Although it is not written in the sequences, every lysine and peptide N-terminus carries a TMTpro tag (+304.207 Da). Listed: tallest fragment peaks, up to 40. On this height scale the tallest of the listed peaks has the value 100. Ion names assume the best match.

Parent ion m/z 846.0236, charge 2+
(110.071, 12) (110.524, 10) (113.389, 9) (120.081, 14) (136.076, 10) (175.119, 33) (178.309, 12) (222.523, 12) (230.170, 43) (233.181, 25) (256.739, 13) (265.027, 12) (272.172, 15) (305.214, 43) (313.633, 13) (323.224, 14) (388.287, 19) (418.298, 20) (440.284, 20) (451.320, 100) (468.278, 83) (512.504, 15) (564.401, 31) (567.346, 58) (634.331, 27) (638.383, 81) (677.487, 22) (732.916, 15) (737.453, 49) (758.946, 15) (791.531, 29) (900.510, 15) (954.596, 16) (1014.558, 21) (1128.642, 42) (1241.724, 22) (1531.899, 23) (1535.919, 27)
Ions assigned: y1 = 451.320; y2 = 564.401; y3 = 677.487; y4 = 791.531; y5 = 954.596; b1 = 468.278; b2 = 567.346; b3 = 638.383; b4 = 737.453; b5 = 900.510; b6 = 1014.558; a1 = 440.284; imm Y = 136.076; intact tag = 305.214
Peptide matches:
  YVAVYNLIK - 99%
Modified residues: only the fixed ones | Molecular formula: C69[13C]14H133N13[15N]4O19 | Calculated mass: 1690.0315 Da | Precursor error: +0.7 ppm | From protein: Ubiquitin carboxyl-terminal hydrolase 8 (Usp8, Q80U87) | Position in protein: 66-74 | Organism: Mus musculus

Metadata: The biological source of the sample is Mus musculus. Recorded for this sample: strain: C57BL/6J; genotype: wild type; mixed in run: ages 6, 15, 24 and 30 months. Proteins were cut into peptides with trypsin. Data were collected on Orbitrap Fusion Lumos.